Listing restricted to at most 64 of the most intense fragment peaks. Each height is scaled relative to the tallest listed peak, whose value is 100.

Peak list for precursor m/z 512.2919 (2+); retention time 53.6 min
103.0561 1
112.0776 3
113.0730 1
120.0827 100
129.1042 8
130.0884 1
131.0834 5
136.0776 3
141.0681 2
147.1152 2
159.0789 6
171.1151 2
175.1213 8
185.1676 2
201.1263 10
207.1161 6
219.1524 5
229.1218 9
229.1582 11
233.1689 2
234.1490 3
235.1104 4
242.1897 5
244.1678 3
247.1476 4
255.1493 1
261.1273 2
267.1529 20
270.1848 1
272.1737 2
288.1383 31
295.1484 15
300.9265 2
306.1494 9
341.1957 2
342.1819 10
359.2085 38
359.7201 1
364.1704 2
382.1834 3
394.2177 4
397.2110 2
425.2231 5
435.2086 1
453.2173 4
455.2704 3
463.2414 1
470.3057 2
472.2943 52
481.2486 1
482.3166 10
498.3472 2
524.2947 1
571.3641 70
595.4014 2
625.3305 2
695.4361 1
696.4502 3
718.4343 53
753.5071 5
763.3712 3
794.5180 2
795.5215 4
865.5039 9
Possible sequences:
1. ASFFVLPSR: near certain, 99%
Molecular formula: C49H74N12O12; Explained intensity: 80%; Cleavages seen: 6 of 8; Species: Brochothrix thermosphacta; Measured neutral mass: 1022.569 Da
Annotated peaks:
y1	175.1213
y3	359.2085
y4	472.2943
y5	571.3641
y6	718.4343
y6(2+)	359.7201
y7	865.5039
b2	159.0789
b3	306.1494
b4	453.2173
y3-H2O	341.1957
y3-NH3	342.1819
y4-NH3	455.2704
b2-H2O	141.0681
b3-H2O	288.1383
b4-H2O	435.2086
a2	131.0834
a4	425.2231
internal-SF-CO	207.1161
internal-FV-CO	219.1524
internal-SF	235.1104
internal-FV	247.1476
internal-FF-CO	267.1529
internal-FF	295.1484
internal-SFF-H2O	364.1704
internal-SFF	382.1834
internal-FFV	394.2177
internal-SFFV	481.2486
imm. F	120.0827

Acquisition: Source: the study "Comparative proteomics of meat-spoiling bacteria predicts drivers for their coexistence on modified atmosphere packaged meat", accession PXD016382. Digestion: trypsin. MS instrument: Q Exactive HF-X | fragmentation: HCD.